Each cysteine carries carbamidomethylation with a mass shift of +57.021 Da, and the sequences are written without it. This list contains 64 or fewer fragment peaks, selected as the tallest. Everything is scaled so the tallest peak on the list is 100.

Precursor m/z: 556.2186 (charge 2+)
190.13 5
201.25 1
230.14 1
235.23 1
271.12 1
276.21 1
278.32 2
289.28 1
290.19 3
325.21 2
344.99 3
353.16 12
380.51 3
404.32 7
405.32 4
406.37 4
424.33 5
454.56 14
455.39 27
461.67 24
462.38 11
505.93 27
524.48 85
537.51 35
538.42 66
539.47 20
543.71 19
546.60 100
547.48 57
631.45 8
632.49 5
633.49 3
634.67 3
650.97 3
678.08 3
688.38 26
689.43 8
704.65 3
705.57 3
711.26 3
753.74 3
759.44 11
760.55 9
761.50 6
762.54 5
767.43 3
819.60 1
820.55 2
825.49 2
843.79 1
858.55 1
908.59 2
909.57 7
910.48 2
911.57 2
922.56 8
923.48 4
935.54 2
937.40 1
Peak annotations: 631.45 y5 | 688.38 y6 | 344.99 y6^2+ | 759.44 y7 | 380.51 y7^2+ | 922.56 y8 | 461.67 y8^2+ | 190.13 b1 | 353.16 b2 | 424.33 b3 | 538.42 b5 | 539.47 b5 M+1 | 689.43 y6 M+1 | 923.48 y8 M+1
Peptide call: (ac)-M(ox)YAGGDM(ox)HR (0.98)
Calculated mass: 1110.4223 Da
Matched intensity: 30%
Neutral mass: 1110.423 Da

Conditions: Source organism: Arabidopsis thaliana. The digesting enzyme was trypsin. Spectra were acquired on LTQ Orbitrap Velos. Expect fragment mass errors of up to 0.5 m/z.